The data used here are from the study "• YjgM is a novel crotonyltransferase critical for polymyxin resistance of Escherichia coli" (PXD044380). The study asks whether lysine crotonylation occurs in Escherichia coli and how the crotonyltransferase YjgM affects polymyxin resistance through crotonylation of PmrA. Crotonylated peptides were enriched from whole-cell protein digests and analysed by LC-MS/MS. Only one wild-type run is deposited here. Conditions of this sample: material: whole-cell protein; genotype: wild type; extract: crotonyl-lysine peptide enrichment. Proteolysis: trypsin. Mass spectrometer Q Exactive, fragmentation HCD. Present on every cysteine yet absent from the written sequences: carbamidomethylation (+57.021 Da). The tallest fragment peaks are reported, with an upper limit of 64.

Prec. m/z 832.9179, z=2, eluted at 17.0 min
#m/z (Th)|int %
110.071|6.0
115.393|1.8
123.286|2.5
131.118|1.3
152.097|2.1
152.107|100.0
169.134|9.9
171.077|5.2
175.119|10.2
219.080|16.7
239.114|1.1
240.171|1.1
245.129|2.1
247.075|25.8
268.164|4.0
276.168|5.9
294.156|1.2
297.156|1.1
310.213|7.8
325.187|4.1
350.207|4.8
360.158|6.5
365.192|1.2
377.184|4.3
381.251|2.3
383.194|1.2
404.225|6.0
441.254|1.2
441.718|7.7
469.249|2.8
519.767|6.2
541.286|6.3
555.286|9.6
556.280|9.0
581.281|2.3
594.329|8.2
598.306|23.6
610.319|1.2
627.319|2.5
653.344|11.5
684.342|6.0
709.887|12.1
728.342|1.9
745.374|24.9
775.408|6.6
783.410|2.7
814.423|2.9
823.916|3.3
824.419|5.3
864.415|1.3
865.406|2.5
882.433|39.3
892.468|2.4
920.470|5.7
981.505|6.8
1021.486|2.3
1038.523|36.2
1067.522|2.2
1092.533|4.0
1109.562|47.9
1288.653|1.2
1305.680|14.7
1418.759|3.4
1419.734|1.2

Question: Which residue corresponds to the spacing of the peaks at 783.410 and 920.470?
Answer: The spacing of 137.060 matches histidine (H), whose residue mass is 137.059.

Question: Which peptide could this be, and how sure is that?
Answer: DMLK[Crotonyl]AGVHFGHQTR
Certainty: 99%

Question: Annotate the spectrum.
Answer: y1 175.119; y2 276.168; y3 404.225; y4 541.286; y5 598.306; y6 745.374; y7 882.433; y7^2 441.718; y8 981.505; y9 1038.523; y9^2 519.767; y10 1109.562; y10^2 555.286; y11 1305.680; y11^2 653.344; y12 1418.759; y12^2 709.887; y13^2 775.408; b2 247.075; b3 360.158; b4 556.280; b5 627.319; b6 684.342; b7 783.410; b8 920.470; b9 1067.522; y5-17 581.281; y6-17 728.342; y7-18 864.415; y7-17 865.406; y9-17 1021.486; y10-17 1092.533; y11-17 1288.653; a2 219.080; a8 892.468; precursor-18^2 823.916; int K[Crotonyl]A-28 240.171; int K[Crotonyl]A 268.164; int GVH 294.156; int LK[Crotonyl] 310.213; int K[Crotonyl]AG 325.187; int AGVH 365.192; int LK[Crotonyl]A 381.251; int MLK[Crotonyl] 441.254; H immonium 110.071; precursor-18^2+i 824.419

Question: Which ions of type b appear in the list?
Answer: b2, b3, b4, b5, b6, b7, b8 and b9.

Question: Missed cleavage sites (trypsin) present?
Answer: The peptide contains none.

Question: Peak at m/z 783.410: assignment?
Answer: The signal at m/z 783.410 corresponds to b7, namely the first 7 residues (DMLKAGV), charge 1+.